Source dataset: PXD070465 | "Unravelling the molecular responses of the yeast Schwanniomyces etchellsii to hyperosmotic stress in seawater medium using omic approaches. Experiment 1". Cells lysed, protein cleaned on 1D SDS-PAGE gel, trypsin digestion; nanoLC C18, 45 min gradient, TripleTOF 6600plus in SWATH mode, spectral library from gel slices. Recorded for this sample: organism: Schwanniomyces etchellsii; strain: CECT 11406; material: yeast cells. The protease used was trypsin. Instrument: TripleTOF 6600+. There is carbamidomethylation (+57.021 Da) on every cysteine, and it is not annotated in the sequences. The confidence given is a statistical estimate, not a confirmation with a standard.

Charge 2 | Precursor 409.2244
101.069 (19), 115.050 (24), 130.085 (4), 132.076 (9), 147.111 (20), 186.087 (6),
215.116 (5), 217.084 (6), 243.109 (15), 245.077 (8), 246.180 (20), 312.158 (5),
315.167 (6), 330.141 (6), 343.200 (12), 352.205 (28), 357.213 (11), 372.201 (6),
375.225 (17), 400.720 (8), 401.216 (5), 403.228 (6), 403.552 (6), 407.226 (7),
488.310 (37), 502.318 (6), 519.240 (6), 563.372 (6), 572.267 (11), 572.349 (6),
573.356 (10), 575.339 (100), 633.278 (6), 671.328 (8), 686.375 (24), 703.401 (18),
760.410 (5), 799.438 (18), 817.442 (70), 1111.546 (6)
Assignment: GGQSLEVK
Probability: 0.99
Mods: none
Molecular formula: C34H60N10O13
Precursor error: +0.1 ppm
Explained intensity: 75%
Neutral mass: 816.434 Da
Order taken from the database: none
Marked peaks: 147.111 [y1], 246.180 [y2], 375.225 [y3], 488.310 [y4], 575.339 [y5], 703.401 [y6], 352.205 [y6++], 760.410 [y7], 115.050 [b2], 243.109 [b3], 330.141 [b4], 572.267 [b6], 671.328 [b7], 130.085 [y1-NH3], 357.213 [y3-H2O], 686.375 [y6-NH3], 343.200 [y6-H2O++], 372.201 [y7-NH3++], 215.116 [a3], 817.442 [precursor], 186.087 [int(GQ)]